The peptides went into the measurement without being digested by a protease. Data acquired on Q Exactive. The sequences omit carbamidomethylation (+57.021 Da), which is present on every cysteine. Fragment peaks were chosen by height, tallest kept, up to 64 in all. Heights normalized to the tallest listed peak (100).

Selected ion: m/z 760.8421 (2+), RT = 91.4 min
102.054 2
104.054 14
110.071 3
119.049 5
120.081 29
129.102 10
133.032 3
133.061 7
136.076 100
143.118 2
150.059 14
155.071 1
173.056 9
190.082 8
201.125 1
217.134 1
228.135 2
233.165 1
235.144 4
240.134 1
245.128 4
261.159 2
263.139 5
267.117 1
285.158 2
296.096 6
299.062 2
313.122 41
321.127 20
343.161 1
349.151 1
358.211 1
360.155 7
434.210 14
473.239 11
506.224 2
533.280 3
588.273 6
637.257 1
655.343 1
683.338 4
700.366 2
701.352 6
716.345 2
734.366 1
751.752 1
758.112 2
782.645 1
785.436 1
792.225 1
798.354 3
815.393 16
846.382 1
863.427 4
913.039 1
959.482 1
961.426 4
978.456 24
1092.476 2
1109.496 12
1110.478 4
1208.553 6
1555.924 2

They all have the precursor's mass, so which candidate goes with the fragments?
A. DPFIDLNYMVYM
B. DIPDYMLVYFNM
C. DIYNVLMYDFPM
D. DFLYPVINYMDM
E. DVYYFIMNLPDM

A - DPFIDLNYMVYM. Per candidate, the matched b and y ions number 8 for A, 1 for B, 2 for C, 1 for D and 1 for E.

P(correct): 0.99
Ions assigned:
104.054  imm(M)
120.081  imm(F)
136.076  imm(Y)
150.059  y1
217.134  PF-CO internal
228.135  LN internal
233.165  FI-CO internal
235.144  VY-CO internal
245.128  PF internal
261.159  FI internal
263.139  VY internal
313.122  y2
343.161  DLN internal
358.211  PFI internal
360.155  b3
473.239  b4
506.224  DLNY internal
683.338  b6-H2O
700.366  PFIDLN internal
701.352  b6
815.393  b7
961.426  b8-NH3
978.456  b8
1092.476  b9-NH3
1109.496  b9